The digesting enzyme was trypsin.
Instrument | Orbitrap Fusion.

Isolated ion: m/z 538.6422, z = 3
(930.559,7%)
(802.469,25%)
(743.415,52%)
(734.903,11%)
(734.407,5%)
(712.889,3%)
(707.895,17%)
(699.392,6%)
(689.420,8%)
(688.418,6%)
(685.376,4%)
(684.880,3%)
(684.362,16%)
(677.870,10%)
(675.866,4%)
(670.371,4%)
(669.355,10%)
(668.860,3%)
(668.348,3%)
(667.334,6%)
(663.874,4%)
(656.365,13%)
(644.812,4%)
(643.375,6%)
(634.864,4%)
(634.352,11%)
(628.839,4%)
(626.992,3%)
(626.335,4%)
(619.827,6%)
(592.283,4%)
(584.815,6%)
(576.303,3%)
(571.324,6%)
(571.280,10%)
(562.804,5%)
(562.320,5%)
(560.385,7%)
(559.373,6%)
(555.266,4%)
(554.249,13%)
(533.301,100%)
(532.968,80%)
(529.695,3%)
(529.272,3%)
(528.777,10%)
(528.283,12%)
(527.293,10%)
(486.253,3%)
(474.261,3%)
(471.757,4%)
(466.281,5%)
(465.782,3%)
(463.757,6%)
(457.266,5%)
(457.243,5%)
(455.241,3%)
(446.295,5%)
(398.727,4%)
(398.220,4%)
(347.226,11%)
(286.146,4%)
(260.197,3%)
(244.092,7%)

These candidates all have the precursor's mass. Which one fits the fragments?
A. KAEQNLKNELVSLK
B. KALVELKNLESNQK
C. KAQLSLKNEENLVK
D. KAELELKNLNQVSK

A (KAEQNLKNELVSLK). How many b and y ions match? 21 for A, 4 for B, 5 for C and 4 for D.

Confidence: 99%
Fragment annotation: 260.20 is y2; 347.23 is y3; 446.30 is y4; 559.37 is y5; 688.42 is y6; 802.47 is y7; 930.56 is y8; 465.78 is y8(2+); 643.38 is y11(2+); 707.90 is y12(2+); 743.42 is y13(2+); 457.24 is b4; 571.28 is b5; 286.15 is b5(2+); 684.36 is b6; 463.76 is b8(2+); 528.28 is b9(2+); 584.82 is b10(2+); 634.35 is b11(2+); 677.87 is b12(2+); 734.41 is b13(2+); 457.27 is y8-17(2+); 634.86 is y11-17(2+); 699.39 is y12-17(2+); 734.90 is y13-17(2+); 554.25 is b5-17; 667.33 is b6-17; 398.22 is b7-17(2+); 455.24 is b8-17(2+); 576.30 is b10-17(2+); 668.86 is b12-18(2+); 669.36 is b12-17(2+); 532.97 is prec-17(3+); 244.09 is int. NE; 533.30 is prec-17(3+) isotope